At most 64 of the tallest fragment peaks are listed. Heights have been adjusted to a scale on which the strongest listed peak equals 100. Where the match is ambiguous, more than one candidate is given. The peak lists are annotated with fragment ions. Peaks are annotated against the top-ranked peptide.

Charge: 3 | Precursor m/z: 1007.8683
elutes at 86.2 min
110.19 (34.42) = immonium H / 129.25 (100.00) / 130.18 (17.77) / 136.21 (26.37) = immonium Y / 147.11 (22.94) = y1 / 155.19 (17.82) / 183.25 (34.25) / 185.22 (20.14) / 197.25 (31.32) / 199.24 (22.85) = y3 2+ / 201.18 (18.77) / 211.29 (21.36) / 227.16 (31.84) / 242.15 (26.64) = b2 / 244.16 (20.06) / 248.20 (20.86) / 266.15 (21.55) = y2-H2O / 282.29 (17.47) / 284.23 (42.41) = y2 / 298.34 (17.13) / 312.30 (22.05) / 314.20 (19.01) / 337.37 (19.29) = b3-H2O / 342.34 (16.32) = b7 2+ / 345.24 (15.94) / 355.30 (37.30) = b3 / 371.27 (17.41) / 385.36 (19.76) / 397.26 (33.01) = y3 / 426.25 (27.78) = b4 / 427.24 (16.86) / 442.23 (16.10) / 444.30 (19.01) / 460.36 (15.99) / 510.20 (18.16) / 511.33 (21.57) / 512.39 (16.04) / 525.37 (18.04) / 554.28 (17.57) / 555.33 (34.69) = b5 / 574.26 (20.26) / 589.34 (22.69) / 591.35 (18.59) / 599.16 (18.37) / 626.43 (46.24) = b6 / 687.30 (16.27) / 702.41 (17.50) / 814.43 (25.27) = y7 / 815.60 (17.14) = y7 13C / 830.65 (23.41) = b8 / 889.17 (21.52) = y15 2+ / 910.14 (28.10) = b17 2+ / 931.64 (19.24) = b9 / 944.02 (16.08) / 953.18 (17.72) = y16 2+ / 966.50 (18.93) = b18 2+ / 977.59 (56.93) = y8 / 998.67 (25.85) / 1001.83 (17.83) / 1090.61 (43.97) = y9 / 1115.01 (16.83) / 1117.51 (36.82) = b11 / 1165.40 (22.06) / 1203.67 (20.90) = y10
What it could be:
* KLLAEAGFTADKPLTFDLLYNTSDLHK	firm
Calculated mass: 3020.5859 Da
Matched intensity: 47%
Bonds covered: 17 of 26
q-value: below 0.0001
Order not fixed by the main ion series: K1-L2, A10-D11, P13-D17, N21-D24

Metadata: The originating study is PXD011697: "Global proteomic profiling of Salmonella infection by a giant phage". Sampled organism(s): Salmonella phage SPN3US. Conditions of this sample: material: cells; medium: M9CA medium with glucose. The protease here was trypsin. Mass spectrometer: Orbitrap Fusion Lumos. Low-resolution MS/MS; allow 0.5 m/z on fragment masses.